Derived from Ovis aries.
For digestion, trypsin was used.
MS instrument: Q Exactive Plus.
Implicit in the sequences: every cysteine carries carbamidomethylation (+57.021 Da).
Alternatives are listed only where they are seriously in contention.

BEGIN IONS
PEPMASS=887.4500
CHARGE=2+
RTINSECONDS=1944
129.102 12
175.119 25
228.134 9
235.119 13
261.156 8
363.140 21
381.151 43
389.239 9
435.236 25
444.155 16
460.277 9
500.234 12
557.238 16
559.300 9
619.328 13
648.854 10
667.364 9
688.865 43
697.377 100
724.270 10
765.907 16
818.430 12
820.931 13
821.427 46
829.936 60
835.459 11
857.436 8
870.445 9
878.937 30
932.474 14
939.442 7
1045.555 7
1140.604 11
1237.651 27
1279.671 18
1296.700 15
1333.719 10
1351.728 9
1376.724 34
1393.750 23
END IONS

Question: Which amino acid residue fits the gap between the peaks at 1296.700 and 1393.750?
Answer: Between the peaks lies a gap of 97.050, matching proline (P), for which the residue mass is 97.053.

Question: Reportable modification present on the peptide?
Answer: None.

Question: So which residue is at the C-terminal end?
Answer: R, that is, arginine.

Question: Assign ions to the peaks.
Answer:
175.119,y1
435.236,y3
835.459,y6
1296.700,y10
648.854,y10^2
1393.750,y11
697.377,y11^2
765.907,y12^2
829.936,y13^2
381.151,b3
939.442,b8
818.430,y6-17
932.474,y7-17
1045.555,y8-17
1279.671,y10-17
1376.724,y11-17
688.865,y11-17^2
821.427,y13-17^2
363.140,b3-18
878.937,precursor-17^2
228.134,LN internal
235.119,HP internal
559.300,PPHLN internal

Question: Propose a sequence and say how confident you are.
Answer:
#1 DQHPPHLNPFRPYR (confidence 99%)

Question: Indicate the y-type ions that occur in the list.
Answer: y1, y3, y6, y10, y11, y12 and y13.

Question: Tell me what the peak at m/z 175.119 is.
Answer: The ion y1 accounts for m/z 175.119: the last residue (R), charge 1+.

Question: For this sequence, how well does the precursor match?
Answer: By calculation the m/z is 887.4502, which means an error of -0.3 ppm.